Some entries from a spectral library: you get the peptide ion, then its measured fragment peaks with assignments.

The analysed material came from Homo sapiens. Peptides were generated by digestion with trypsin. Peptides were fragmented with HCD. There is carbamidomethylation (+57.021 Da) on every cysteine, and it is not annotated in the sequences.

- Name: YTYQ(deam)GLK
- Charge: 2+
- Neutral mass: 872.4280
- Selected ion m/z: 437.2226
Mass       height     annotation
119.050    11
120.082    1
129.103    9          y1-H2O
130.087    8          y1-NH3
135.069    1
136.077    100        imm(Y)
143.119    1
147.045    3
147.114    12         y1
174.092    3
175.087    2
175.120    2
192.103    72
202.087    8
219.114    2
230.082    2
237.125    36         a2
242.188    2          y2-H2O
247.109    6          b2-H2O
260.198    5          y2
265.120    13         b2
275.104    3
282.183    1
292.131    4
293.114    7          internal YQ(deam)
299.173    2
300.156    1          internal Q(deam)GL
317.220    33         y3
332.127    1
333.183    1
349.153    5
350.136    16         internal YQ(deam)G
355.169    1
383.162    1
417.215    1
427.269    2
428.253    10         y4-H2O
433.176    2
434.241    2
435.226    8
445.279    2
446.264    9          y4
451.186    2          internal TYQ(deam)G
460.186    2
461.170    3
462.233    2
463.222    2          internal YQ(deam)GL
530.302    1
536.275    2
546.259    2
564.272    1
573.306    2
591.319    1
608.344    13
609.329    38         y5
666.351    1
692.366    2          y6-H2O
709.393    10
710.378    32         y6
719.375    2
720.361    6
Probability correct: 99%

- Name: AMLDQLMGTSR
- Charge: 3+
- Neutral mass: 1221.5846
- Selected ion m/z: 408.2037
Mass       height     annotation
110.073    2
112.088    2          imm(R-NH3)
115.607    1
116.013    1
120.082    3
127.087    30
127.095    2
129.103    3
133.062    1
136.078    1
137.320    1
141.557    1
142.644    1
147.114    2
157.134    2
158.093    3          y1-NH3
159.078    2          internal GT
161.220    2
162.406    1
175.091    23         a2
175.120    13         y1
183.113    2
201.125    3          internal LD-CO
203.086    15         b2
217.138    4
229.119    4          internal LD
238.679    2
244.094    8          internal DQ
245.127    8          y2-NH3
262.152    9          y2
271.149    3
295.690    2
315.131    2
316.169    3          b3
319.110    2
323.148    2
340.153    2
341.158    2
357.178    16         internal LDQ
360.163    2          internal MLD
363.203    4          y3
376.199    2
385.187    2
387.699    2          y7-H2O 2+
388.262    2
402.211    12         y4-H2O
403.198    4          y4-NH3
420.222    100        y4
425.239    3
425.723    2
428.215    8
431.201    2          b4
446.174    3
448.224    4
533.255    8          y5-H2O
551.264    56         y5
553.263    7
559.259    8          b5
664.350    11         y6
672.350    3          b6
775.371    3          y7-NH3
792.401    3          y7
907.438    3          y8
1222.599   4          prec
Probability correct: 99%